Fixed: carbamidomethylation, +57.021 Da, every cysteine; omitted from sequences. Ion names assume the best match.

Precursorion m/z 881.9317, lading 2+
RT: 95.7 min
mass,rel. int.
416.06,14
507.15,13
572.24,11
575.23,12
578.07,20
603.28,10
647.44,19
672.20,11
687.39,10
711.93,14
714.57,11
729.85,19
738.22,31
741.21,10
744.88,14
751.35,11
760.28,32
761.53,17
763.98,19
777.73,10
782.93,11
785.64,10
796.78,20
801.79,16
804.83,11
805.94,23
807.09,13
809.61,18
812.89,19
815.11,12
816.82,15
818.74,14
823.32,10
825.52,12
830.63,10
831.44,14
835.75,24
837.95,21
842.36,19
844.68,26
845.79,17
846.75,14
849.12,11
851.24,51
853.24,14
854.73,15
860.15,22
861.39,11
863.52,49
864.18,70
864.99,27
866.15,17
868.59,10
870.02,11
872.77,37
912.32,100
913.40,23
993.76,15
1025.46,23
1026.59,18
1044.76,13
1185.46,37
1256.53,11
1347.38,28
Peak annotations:
416.06	y4
572.24	y6
912.32	y9
1025.46	y10
1185.46	y11
1256.53	y12
760.28	y14^2+
507.15	b4
578.07	b5
738.22	b6
851.24	b7
823.32	a7
872.77	parent-18^2+
913.40	y9 13C
1026.59	y10 13C
Matches: {"[Delta:H(2)C(2)]-AFDFACLPNEGVGLAR": "85%"}
Theoretical neutral mass: 1761.8508 Da; Precursor mass error: -1.1 ppm; Intensity explained: 34%; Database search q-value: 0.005; Protein: Phosphoenolpyruvate synthase (ppsA, P23538); Protein positions: 496-511; Species: Escherichia coli

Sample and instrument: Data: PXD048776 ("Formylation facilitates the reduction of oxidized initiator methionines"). Sample: Escherichia coli. Conditions of this sample: method: C18 nanoLC, Orbitrap Fusion Lumos, positive mode, DDA CID. Enzyme: trypsin. Dissociation method: CID. Expect fragment mass errors of up to 0.5 m/z.